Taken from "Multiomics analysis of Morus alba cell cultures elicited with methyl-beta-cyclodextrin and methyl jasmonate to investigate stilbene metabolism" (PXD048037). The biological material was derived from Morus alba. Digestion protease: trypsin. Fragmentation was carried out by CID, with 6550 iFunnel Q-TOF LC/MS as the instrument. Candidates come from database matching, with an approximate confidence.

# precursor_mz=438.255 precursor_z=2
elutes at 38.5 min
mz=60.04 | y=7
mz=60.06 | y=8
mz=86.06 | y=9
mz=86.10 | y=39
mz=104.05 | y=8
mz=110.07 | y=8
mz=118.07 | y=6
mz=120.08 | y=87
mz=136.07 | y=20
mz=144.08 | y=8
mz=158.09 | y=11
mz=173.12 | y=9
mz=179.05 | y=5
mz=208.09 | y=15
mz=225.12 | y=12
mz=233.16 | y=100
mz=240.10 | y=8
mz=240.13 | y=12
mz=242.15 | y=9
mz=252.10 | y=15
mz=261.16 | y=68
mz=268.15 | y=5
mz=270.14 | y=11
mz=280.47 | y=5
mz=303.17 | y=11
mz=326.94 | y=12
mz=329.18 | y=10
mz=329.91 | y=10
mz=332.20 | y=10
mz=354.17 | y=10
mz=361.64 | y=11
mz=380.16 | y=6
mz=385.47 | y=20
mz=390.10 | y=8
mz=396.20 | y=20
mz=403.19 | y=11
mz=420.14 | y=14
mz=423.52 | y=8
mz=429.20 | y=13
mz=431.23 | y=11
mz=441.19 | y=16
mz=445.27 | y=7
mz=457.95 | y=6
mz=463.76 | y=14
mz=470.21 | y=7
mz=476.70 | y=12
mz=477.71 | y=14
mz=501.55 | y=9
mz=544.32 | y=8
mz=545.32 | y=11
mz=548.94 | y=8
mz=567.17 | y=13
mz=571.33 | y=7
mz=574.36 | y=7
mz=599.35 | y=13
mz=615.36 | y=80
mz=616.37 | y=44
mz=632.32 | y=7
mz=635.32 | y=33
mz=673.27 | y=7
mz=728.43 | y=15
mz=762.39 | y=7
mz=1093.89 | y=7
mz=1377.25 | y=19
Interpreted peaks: 431.23 (y3 +QQR); 544.32 (y4 +I); 615.36 (y5 +A); 728.43 (y6 +L); 261.16 (b2 +FL); 332.20 (b3 +A); 445.27 (b4 +I); 233.16 (a2); 242.15 (int. IQ); 86.10 (immonium L/I); 120.08 (immonium F)
Match: FLAIQQR, probability 90%
Modified residues: none; Calculated mass: 874.5025 Da; Explained intensity: 42%; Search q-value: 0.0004; Source protein: Uncharacterized protein (L484_020251, W9RMN5); Location: 37-43; Observed mass: 874.495 Da